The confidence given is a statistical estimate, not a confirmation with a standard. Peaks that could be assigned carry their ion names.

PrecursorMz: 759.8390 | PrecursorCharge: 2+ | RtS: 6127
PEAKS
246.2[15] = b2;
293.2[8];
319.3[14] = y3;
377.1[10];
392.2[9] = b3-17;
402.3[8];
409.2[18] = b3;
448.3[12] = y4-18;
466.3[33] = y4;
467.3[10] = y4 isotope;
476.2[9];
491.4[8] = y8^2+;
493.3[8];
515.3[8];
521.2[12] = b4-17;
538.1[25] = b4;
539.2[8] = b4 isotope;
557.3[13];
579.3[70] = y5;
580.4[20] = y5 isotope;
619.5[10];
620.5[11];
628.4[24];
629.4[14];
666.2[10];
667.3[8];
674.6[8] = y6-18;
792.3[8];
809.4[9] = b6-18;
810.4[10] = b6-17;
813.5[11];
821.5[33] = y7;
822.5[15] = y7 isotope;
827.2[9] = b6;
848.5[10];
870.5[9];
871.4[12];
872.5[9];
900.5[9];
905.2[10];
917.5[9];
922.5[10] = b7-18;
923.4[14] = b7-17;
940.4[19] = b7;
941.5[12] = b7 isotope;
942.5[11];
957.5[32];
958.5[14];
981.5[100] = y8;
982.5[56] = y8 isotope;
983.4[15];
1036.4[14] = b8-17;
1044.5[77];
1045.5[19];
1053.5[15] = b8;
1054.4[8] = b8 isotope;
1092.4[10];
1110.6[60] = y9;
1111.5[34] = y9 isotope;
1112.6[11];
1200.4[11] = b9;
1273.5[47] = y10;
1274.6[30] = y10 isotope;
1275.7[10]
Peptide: MNYEC[+57.0215]EILM[+15.9949]TAK
Conf.: firm
Modifications: carbamidomethylation on C5 and oxidation on M9
Chemical formula: C63H103N15O22S3
Theoretical neutral mass: 1517.6564 Da
Precursor error: +4.6 ppm
Observed mass: 1517.663 Da

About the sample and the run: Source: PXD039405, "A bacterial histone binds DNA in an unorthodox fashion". The sample: organism: Bdellovibrio bacteriovorus; material: cells; extract: sucrose gradient top fraction (soluble cytosolic proteins); method: LTQ Orbitrap Velos, CID, 120 min stepped gradient. Digestion enzyme: trypsin. Precursors were fragmented using CID. Low-resolution MS/MS; allow 0.5 m/z on fragment masses.